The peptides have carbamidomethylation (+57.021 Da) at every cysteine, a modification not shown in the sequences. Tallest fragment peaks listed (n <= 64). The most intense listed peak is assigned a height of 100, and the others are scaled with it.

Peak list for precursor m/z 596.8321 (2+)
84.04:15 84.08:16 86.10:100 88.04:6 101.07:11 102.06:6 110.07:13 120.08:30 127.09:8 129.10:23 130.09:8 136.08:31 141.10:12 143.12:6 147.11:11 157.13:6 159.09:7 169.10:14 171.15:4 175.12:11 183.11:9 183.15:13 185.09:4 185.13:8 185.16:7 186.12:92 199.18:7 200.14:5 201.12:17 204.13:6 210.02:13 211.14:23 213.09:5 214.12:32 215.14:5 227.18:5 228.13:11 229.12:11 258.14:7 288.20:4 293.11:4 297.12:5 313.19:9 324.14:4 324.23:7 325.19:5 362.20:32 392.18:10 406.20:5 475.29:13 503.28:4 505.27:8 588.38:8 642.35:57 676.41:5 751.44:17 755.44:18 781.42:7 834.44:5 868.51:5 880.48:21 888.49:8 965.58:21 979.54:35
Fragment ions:
- 86.10: Imm-L/I
- 186.12: a2
- 979.54: y8
- 214.12: b2
- 362.20: y3
- 136.08: Imm-Y
- 129.10: y1-18
- 880.48: y7
- 201.12: int. IS
- 751.44: y6
- 84.08: Imm-K-17
- 84.04: Imm-E-18
- 475.29: y4
- 147.11: y1
- 101.07: Imm-Q
- 229.12: int. VE
- 392.18: int. VEY
- 313.19: b3
- 183.11: int. IS-18
- 505.27: int. VEYL
- 130.09: y1-17
- 258.14: y2-17
- 199.18: int. LI-28
- 102.06: Imm-E
- 406.20: int. EYL
- 227.18: int. LI
- 293.11: int. EY
Candidates, best first: {"NVVEYLISQK": "secure"}
Elemental formula: C54H89N13O17
Backbone bonds with an ion: 6 of 9
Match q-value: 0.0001
Protein match: Ankyrin repeat-containing protein (TGGT1_261710, A0A125YR37)
Residues: 55-64
Observed mass: 1191.650 Da
Another precursor seems to contribute: INPLLPLEQR (2+), giving y1 175.12, b2 228.13, b3 325.19, y5 642.35, y6 755.44, y8 965.58

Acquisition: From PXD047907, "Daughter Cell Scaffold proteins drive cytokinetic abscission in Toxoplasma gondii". The material is from Toxoplasma gondii GT1. The study characterises Daughter Cell Scaffold proteins (DCS1, DCS2, PP2A-B2/DCS3) needed for cytokinetic abscission in Toxoplasma gondii tachyzoites. HA-tagged auxin-degradable strains and the parental Tir1 strain were used in anti-HA co-immunoprecipitations, with input and bound fractions analysed by mass spectrometry to find interacting partners. Protease used: trypsin. Mass spectrometer used: Q Exactive.